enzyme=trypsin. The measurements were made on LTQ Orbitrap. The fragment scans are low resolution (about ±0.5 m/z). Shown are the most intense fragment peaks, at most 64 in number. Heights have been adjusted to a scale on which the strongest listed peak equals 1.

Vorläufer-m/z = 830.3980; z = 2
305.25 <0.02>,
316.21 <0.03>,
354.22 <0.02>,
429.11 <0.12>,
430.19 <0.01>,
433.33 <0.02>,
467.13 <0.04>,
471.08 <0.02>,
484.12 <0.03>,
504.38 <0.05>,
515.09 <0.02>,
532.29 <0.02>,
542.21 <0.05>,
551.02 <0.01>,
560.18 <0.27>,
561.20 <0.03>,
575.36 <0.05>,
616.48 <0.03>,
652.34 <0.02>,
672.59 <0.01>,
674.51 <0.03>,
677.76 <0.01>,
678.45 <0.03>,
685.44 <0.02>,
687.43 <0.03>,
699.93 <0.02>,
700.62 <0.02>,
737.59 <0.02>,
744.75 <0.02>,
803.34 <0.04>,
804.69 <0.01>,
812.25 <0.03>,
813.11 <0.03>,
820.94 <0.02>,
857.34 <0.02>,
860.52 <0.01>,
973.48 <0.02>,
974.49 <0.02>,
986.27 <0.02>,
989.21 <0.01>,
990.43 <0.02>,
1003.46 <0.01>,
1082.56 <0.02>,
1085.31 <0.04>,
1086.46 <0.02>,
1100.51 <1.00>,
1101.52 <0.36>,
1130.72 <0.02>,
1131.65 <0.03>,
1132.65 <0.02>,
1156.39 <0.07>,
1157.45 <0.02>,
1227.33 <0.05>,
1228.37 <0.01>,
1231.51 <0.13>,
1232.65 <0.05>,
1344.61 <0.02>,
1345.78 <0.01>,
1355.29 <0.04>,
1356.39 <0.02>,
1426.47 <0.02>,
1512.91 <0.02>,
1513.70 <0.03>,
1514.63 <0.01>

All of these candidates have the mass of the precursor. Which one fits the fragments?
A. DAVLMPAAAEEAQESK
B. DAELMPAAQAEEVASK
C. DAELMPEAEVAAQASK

It is C, DAELMPEAEVAAQASK.

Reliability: very high
Explained peaks: 504.38 (y5); 575.36 (y6); 674.51 (y7); 803.34 (y8); 1100.51 (y11); 1231.51 (y12); 616.48 (y12(2+)); 1344.61 (y13); 737.59 (y14(2+)); 316.21 (b3); 429.11 (b4); 560.18 (b5); 986.27 (b9); 1085.31 (b10); 1156.39 (b11); 1227.33 (b12); 1426.47 (b14); 1513.70 (b15); 542.21 (b5-H2O); 532.29 (a5); 430.19 (b4+i); 561.20 (b5+i); 1086.46 (b10+i); 1101.52 (y11+i); 1157.45 (b11+i); 1228.37 (b12+i); 1232.65 (y12+i); 1345.78 (y13+i); 1514.63 (b15+i)